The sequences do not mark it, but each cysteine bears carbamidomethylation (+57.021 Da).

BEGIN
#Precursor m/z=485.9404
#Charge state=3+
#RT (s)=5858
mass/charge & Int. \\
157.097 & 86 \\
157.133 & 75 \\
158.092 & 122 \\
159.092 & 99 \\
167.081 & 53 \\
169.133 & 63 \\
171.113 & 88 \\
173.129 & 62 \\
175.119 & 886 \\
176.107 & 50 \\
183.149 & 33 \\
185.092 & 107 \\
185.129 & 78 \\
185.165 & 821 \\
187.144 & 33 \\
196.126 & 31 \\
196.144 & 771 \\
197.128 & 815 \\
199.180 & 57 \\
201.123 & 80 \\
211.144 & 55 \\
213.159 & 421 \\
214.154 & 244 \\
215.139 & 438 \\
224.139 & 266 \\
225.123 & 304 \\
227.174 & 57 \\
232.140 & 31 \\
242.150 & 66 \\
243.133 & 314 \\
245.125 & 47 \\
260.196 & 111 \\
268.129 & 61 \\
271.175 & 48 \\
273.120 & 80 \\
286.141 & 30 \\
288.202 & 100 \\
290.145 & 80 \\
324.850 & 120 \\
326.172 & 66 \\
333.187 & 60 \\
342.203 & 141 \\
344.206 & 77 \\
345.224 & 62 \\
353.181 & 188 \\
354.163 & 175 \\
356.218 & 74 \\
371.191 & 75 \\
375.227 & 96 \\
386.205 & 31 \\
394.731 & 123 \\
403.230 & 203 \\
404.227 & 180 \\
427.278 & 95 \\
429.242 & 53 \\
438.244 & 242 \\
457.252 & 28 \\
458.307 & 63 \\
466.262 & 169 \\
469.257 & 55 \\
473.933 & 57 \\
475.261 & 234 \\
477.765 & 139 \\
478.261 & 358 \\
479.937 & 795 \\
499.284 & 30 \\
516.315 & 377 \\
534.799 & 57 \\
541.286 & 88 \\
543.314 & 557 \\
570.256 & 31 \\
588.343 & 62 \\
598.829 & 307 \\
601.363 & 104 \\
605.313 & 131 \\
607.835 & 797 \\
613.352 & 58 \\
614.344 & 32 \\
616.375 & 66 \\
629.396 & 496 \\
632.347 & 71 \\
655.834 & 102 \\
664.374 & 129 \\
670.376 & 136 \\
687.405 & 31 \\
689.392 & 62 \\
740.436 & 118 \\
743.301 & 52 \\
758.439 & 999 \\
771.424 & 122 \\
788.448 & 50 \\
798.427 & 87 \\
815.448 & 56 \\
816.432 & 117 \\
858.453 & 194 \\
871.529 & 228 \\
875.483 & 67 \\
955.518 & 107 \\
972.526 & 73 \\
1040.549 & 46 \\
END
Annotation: y1+ 175.119; y5+ 687.405; y5++ 344.206; y6+ 788.448; y6++ 394.731; y7+ 875.483; y7++ 438.244; y8+ 972.526; y9++ 543.314; y10++ 607.835; y11++ 664.374; b2+ 242.150; b3+ 371.191; y1-NH3+ 158.092; y3-NH3+ 427.278; y4-NH3+ 613.352; y5-NH3+ 670.376; y6-NH3+ 771.424; y7-NH3+ 858.453; y7-H2O++ 429.242; y8-NH3+ 955.518; y8-H2O++ 477.765; y8-NH3++ 478.261; y9-NH3++ 534.799; y10-H2O++ 598.829; b2-H2O+ 224.139; b2-NH3+ 225.123; b3-H2O+ 353.181; b3-NH3+ 354.163; b4-H2O+ 466.262; b11-H2O++ 632.347; a2+ 214.154; prec-H2O+++ 479.937; PS-CO internal 157.097; PS-H2O internal 167.081; LP-CO internal 183.149; PS internal 185.092; LP internal 211.144; LE-CO internal 215.139; LE internal 243.133; PST-H2O internal 268.129; PST internal 286.141; LEL internal 356.218; immonium W 159.092
Leading candidate: QLELPSTGWLRR
Confidence in the match: near certain
Next best: -
Modifications: none
Elemental formula: C65H106N20O18
Monoisotopic mass: 1454.7994 Da
Intensity explained: 49%
Bonds covered: 8 of 11
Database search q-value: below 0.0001
Protein: Pseudouridine synthase (SPO2984, Q5LP66)
Residues whose order the peaks leave open: G8-R11

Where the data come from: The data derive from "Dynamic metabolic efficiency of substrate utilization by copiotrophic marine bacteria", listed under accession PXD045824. Species listed for the study: Alteromonas macleodii and Ruegeria pomeroyi DSS-3. Recorded for this sample: strain: DSS-3; material: cells; medium: acetate. The peptides result from digestion with trypsin. The instrument in this experiment was Orbitrap Fusion.